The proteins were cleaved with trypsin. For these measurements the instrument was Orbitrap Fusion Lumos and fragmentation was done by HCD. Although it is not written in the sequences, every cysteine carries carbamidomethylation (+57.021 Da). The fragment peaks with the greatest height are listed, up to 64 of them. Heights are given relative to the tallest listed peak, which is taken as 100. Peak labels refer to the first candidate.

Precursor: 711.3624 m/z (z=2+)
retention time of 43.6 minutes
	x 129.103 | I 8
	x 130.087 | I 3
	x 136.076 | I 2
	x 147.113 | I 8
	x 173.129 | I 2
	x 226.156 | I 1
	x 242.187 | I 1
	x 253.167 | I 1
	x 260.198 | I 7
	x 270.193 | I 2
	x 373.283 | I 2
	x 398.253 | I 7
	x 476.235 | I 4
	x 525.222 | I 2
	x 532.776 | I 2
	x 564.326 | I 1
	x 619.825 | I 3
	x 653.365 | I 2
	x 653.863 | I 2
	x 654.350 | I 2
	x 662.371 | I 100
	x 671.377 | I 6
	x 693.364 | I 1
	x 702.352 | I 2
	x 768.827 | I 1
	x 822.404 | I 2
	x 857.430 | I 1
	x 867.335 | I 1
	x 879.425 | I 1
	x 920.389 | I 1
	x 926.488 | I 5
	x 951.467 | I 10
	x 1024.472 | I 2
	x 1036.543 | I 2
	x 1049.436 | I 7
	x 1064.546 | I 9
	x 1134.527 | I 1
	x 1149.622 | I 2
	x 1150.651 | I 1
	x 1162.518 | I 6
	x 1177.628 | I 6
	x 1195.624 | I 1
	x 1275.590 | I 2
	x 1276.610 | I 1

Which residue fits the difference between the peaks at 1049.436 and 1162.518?
gap=113.082; residue=leucine or isoleucine (L/I); residue mass=113.084

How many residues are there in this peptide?
Residue count: 11.

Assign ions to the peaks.
147.113 y1 | 260.198 y2 | 373.283 y3 | 1024.472 y8 | 270.193 b2 | 398.253 b3 | 920.389 b7 | 1049.436 b8 | 525.222 b8++ | 1162.518 b9 | 1275.590 b10 | 129.103 y1-H2O | 130.087 y1-NH3 | 242.187 y2-H2O | 926.488 y8-H3PO4 | 253.167 b2-NH3 | 564.326 b5-H3PO4 | 693.364 b6-H3PO4 | 951.467 b8-H3PO4 | 476.235 b8-H3PO4++ | 1064.546 b9-H3PO4 | 532.776 b9-H3PO4++ | 1177.628 b10-H3PO4 | 1134.527 a9 | 662.371 prec-H3PO4++ | 702.352 prec-H2O++

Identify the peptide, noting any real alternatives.
IRQPS(ph)EEEIIK - 99%

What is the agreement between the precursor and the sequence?
The calculated m/z is 711.3554, so the error is +9.8 ppm.

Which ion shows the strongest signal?
The peak at m/z 662.371 is prec-H3PO4++: the whole peptide after loss of phosphoric acid.